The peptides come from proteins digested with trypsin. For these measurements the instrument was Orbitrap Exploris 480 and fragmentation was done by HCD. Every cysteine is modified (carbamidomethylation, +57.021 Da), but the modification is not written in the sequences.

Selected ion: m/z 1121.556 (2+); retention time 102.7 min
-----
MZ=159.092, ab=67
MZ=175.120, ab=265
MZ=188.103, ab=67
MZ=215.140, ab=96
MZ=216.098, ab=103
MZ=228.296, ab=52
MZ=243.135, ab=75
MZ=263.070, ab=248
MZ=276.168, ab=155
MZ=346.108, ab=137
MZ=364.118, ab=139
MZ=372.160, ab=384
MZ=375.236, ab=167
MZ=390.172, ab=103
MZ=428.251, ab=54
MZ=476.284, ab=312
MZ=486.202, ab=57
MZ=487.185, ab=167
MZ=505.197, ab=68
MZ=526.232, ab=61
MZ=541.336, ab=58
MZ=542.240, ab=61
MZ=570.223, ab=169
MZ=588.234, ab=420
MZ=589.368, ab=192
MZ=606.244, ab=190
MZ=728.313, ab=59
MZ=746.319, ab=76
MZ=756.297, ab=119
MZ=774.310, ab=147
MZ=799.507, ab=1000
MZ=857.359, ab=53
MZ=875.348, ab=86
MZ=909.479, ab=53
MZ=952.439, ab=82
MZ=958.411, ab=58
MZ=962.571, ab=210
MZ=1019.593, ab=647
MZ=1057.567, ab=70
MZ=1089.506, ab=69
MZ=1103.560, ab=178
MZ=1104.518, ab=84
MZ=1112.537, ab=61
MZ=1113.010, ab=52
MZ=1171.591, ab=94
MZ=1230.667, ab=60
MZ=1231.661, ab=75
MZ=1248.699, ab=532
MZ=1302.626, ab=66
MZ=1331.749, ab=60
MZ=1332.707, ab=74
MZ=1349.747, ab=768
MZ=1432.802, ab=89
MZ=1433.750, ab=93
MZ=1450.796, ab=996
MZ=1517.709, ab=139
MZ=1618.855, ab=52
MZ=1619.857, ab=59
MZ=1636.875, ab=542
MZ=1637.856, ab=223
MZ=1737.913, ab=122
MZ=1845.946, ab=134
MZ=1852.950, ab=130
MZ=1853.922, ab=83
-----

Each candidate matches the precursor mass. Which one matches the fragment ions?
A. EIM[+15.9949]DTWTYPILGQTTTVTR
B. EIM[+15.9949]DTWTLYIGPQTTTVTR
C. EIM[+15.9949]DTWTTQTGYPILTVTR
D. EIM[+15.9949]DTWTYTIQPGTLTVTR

The answer is EIM[+15.9949]DTWTTQTGYPILTVTR, option C. Per candidate, the matched b and y ions number 13 for A, 13 for B, 18 for C and 14 for D.

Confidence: near certain, 99%
Annotation:
799.507: y(7)
1450.796: y(13)
1349.747: y(12)
1019.593: y(9)
1636.875: y(14)
1248.699: y(11)
588.234: b(5)-H2O
372.160: b(3)-H2O
476.284: y(4)
175.120: y(1)
263.070: internal-M[+15.9949]D
962.571: y(8)
589.368: y(5)
606.244: b(5)
375.236: y(3)
487.185: b(4)-H2O
276.168: y(2)
774.310: b(6)-H2O
364.118: internal-M[+15.9949]DT
346.108: internal-M[+15.9949]DT-H2O
1852.950: y(16)
1737.913: y(15)
390.172: b(3)
215.140: a(2)
243.135: b(2)
505.197: b(4)
159.092: immonium W
1619.857: y(14)-NH3
1618.855: y(14)-H2O